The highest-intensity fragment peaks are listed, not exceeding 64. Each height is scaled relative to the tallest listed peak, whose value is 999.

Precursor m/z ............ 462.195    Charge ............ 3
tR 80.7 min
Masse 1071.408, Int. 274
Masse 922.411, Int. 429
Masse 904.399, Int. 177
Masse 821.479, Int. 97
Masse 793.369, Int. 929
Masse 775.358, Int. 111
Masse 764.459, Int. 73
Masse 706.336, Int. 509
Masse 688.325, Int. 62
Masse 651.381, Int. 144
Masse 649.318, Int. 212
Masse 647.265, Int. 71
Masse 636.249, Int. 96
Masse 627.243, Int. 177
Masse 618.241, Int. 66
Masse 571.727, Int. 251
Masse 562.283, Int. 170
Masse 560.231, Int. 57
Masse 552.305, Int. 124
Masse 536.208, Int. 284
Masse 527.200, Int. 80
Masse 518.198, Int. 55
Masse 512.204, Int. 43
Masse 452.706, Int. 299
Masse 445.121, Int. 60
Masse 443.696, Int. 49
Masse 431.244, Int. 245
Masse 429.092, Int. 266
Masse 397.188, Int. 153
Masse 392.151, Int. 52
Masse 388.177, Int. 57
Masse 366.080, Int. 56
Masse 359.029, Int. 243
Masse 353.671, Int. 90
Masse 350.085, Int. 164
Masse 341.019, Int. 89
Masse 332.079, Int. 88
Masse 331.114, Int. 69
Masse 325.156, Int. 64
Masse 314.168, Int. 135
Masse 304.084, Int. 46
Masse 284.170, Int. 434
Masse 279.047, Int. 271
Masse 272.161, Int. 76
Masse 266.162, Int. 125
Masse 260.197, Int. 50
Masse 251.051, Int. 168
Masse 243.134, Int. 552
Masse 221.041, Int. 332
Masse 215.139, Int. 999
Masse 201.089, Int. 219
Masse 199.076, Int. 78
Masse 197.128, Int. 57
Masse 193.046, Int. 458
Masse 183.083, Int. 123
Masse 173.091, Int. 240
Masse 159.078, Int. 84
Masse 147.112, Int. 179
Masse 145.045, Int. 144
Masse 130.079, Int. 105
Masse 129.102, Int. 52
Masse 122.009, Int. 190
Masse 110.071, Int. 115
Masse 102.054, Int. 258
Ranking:
1. LEAC[+45.9877]ESGSMFHK: 99%
Modifications: methylthio (MMTS) blocking on C4
Chemical formula: C57H89N15O19S3
Theoretical neutral mass: 1383.5621 Da
Bonds covered: 11 of 11
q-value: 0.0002
Measured neutral mass: 1383.563 Da
Termini: one end was not made by the enzyme
Residues whose order the peaks leave open: none
Labelled peaks:
Masse 1071.408, Int. 274 [y_9]
Masse 922.411, Int. 429 [y_8]
Masse 904.399, Int. 177 [y_8-18]
Masse 821.479, Int. 97 [?]
Masse 793.369, Int. 929 [y_7]
Masse 775.358, Int. 111 [y_7-18]
Masse 764.459, Int. 73 [?]
Masse 706.336, Int. 509 [y_6]
Masse 688.325, Int. 62 [y_6-18]
Masse 651.381, Int. 144 [?]
Masse 649.318, Int. 212 [y_5]
Masse 647.265, Int. 71 [?]
Masse 636.249, Int. 96 [y_11^2]
Masse 627.243, Int. 177 [y_11-18^2]
Masse 618.241, Int. 66 [?]
Masse 571.727, Int. 251 [y_10^2]
Masse 562.283, Int. 170 [y_4]
Masse 560.231, Int. 57 [?]
Masse 552.305, Int. 124 [?]
Masse 536.208, Int. 284 [y_9^2]
Masse 527.200, Int. 80 [y_9-18^2]
Masse 518.198, Int. 55 [?]
Masse 512.204, Int. 43 [?]
Masse 452.706, Int. 299 [y_8-18^2]
Masse 445.121, Int. 60 [?]
Masse 443.696, Int. 49 [?]
Masse 431.244, Int. 245 [y_3]
Masse 429.092, Int. 266 [?]
Masse 397.188, Int. 153 [y_7^2]
Masse 392.151, Int. 52 [?]
Masse 388.177, Int. 57 [?]
Masse 366.080, Int. 56 [internal C[+45.9877]ES]
Masse 359.029, Int. 243 [?]
Masse 353.671, Int. 90 [y_6^2]
Masse 350.085, Int. 164 [internal EAC[+45.9877]]
Masse 341.019, Int. 89 [?]
Masse 332.079, Int. 88 [?]
Masse 331.114, Int. 69 [?]
Masse 325.156, Int. 64 [?]
Masse 314.168, Int. 135 [b_3]
Masse 304.084, Int. 46 [?]
Masse 284.170, Int. 434 [y_2]
Masse 279.047, Int. 271 [internal C[+45.9877]E]
Masse 272.161, Int. 76 [?]
Masse 266.162, Int. 125 [y_2-18]
Masse 260.197, Int. 50 [?]
Masse 251.051, Int. 168 [internal C[+45.9877]E-28]
Masse 243.134, Int. 552 [b_2]
Masse 221.041, Int. 332 [internal AC[+45.9877]]
Masse 215.139, Int. 999 [a_2]
Masse 201.089, Int. 219 [internal EA]
Masse 199.076, Int. 78 [?]
Masse 197.128, Int. 57 [?]
Masse 193.046, Int. 458 [internal AC[+45.9877]-28]
Masse 183.083, Int. 123 [?]
Masse 173.091, Int. 240 [internal EA-28]
Masse 159.078, Int. 84 [?]
Masse 147.112, Int. 179 [y_1]
Masse 145.045, Int. 144 [?]
Masse 130.079, Int. 105 [?]
Masse 129.102, Int. 52 [y_1-18]
Masse 122.009, Int. 190 [?]
Masse 110.071, Int. 115 [imm(H)]
Masse 102.054, Int. 258 [imm(E)]

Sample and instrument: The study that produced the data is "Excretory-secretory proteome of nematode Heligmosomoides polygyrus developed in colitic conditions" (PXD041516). Sampled organism(s): Heligmosomoides polygyrus bakeri. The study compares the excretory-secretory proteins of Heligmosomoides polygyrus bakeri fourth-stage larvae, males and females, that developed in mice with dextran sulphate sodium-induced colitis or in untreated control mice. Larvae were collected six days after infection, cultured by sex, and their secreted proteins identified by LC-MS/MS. Sample details: material: excretory-secretory products; time: L4 stage (6 days post infection). Cleavage enzyme: trypsin. Mass spectrometer: LTQ Orbitrap Elite.